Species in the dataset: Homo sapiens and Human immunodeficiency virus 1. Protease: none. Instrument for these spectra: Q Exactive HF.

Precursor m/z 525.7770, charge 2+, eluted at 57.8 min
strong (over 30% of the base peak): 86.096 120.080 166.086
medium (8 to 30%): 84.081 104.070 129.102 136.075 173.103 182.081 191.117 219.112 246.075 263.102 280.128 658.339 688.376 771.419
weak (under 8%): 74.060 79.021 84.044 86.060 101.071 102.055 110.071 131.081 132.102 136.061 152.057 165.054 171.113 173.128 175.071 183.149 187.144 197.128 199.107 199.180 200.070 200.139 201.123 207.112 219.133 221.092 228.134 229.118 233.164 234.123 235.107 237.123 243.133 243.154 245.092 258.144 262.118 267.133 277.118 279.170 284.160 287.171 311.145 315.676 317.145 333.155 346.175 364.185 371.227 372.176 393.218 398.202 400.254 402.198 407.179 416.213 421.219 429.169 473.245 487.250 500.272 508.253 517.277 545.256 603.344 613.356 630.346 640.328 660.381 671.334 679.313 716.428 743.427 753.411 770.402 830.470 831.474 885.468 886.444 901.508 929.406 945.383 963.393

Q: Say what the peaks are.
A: a(1) 74.060; imm(E-H2O) 84.044; imm(L/I) 86.096; imm(E) 102.055; imm(F) 120.080; y(1) 166.086; internal TV-CO 173.128; internal IN-CO 200.139; internal TV 201.123; internal IN 228.134; internal EI 243.133; y(2)-H2O 262.118; y(2)-NH3 263.102; y(2) 280.128; b(3)-H2O 284.160; b(4)-H2O 398.202; b(4) 416.213; b(5) 545.256; a(6) 630.346; b(6)-H2O 640.328; b(6) 658.339; a(7) 743.427; b(7)-H2O 753.411; b(7) 771.419; b(8) 885.468

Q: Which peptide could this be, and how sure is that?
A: TTVNEIINF
Estimated probability: 99%
Also possible: none close

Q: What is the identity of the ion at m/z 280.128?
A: m/z 280.128 is due to y(2), that is, the last 2 residues (NF), charge 1+.